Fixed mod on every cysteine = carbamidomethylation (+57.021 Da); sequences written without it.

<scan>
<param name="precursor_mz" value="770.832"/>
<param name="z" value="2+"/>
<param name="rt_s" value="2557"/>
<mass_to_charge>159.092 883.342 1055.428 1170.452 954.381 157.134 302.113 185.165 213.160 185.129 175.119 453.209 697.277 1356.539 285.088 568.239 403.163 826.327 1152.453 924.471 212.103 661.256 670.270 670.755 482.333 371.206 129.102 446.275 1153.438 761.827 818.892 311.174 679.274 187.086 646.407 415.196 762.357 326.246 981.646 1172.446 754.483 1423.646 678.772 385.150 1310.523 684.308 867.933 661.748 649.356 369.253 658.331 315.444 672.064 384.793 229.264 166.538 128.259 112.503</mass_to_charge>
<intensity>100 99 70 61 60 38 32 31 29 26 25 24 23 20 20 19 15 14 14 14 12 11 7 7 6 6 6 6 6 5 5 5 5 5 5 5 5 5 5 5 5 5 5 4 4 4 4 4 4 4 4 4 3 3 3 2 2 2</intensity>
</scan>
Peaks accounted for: y1 +R (175.119); y3 +YD (453.209); y4 +D (568.239); y5 +E (697.277); y6 +Q[Deamidated] (826.327); y7 +G (883.342); y8 +A (954.381); y9 +T (1055.428); y10 +D (1170.452); y11 +W (1356.539); y11²⁺ (678.772); b2 +AL (185.129); b3 +W (371.206); b6 +DTA (658.331); y5-H2O (679.274); y10-H2O (1152.453); y10-NH3 (1153.438); a2 (157.134); precursor-H2O²⁺ (761.827); internal WD (302.113); internal WDT-H2O (385.150); internal WDT (403.163); internal LWD (415.196); Imm-W (159.092)
Assignment: ALWDTAGQ[Deamidated]EDYDR
Reliability: 99%
Next best: none found
Modifications: deamidation on Q8
Calculated mass: 1539.6478 Da
Backbone bonds with an ion: 10 of 12
Observed mass: 1539.649 Da
Residues whose order the peaks leave open: A1-L2, Y11-D12

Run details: Sample from Homo sapiens. The fragmentation method was HCD.